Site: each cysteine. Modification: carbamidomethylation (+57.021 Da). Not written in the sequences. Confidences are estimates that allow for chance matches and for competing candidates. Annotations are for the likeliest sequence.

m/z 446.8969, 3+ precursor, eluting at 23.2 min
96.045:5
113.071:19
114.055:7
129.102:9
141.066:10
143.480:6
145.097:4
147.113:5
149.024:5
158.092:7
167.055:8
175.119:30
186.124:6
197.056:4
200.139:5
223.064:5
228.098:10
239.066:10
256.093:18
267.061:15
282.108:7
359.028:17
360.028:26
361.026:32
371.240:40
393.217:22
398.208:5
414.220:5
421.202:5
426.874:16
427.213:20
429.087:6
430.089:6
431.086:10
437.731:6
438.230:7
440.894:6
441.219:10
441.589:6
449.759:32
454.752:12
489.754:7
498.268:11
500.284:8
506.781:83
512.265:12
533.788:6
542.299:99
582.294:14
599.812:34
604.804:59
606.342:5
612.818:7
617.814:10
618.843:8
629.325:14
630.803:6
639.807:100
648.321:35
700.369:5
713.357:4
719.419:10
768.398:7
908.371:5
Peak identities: {"113.071": "a1", "141.066": "b1", "158.092": "y1-NH3", "175.119": "y1", "186.124": "y3(2+)", "228.098": "a2", "239.066": "b2-NH3", "256.093": "b2", "371.240": "y3", "393.217": "y6(2+)", "440.894": "p-H2O(3+)", "441.219": "p-NH3(3+)", "449.759": "y7(2+)", "498.268": "y8-NH3(2+)", "500.284": "y4", "506.781": "y8(2+)", "533.788": "y9-NH3(2+)", "542.299": "y9(2+)", "599.812": "y10(2+)", "629.325": "y5", "768.398": "y6-NH3"}
Candidate sequences: {"(+26.02)-NDANIREEPVR": 0.85}
Bonds covered: 9 of 10
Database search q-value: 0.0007
Neutral mass: 1337.669 Da

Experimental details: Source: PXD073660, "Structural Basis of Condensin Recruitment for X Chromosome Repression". The sample is from Caenorhabditis elegans. Sample conditions: treatment: BS3 cross-linking; dose: 0.5 mM BS3; extract: in-gel trypsin digest of cross-linked bands. Protein cleavage by trypsin. Instrument used: Orbitrap Ascend.